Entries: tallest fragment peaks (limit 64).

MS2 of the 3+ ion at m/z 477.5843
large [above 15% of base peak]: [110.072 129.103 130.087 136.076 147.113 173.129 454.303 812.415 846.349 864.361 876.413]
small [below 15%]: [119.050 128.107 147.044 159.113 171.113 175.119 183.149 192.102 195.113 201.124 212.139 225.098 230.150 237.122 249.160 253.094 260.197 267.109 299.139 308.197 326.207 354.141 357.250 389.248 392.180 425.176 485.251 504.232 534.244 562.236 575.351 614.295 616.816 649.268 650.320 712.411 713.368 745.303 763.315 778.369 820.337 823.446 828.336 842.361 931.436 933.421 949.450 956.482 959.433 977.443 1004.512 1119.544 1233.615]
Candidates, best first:
1. HDTAHSNTLPPLK [99%]
Mods: none
Chemical formula: C62H99N19O20
Theoretical neutral mass: 1429.7314 Da
Intensity explained: 47%
Bond coverage: 11 of 12
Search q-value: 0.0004
Measured neutral mass: 1429.731 Da
Stretches of unproven order: H1-D2
Interpreted peaks:
147.11 y1
260.20 y2
357.25 y3
454.30 y4
253.09 b2
354.14 b3
425.18 b4
562.24 b5
649.27 b6
763.32 b7
864.36 b8
977.44 b9
129.10 y1-H2O
130.09 y1-NH3
326.21 y6-NH3²⁺
745.30 b7-H2O
846.35 b8-H2O
959.43 b9-H2O
225.10 a2
534.24 a5
949.45 a9
308.20 internal LPP
110.07 imm H

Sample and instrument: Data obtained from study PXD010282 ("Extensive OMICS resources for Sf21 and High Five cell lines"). Organisms in this study: Spodoptera frugiperda and Trichoplusia ni. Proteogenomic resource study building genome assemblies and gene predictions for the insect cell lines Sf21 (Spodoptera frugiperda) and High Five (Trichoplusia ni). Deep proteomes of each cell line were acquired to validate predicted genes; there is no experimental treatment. Recorded for this sample: strain: Sf21; material: cells; extract: tryptic peptides, high pH reversed-phase prefractionated; method: MaxQuant Andromeda peak list, HCD FTMS. The proteins had been digested by trypsin. Note that fragments of known charge are reported as if singly charged.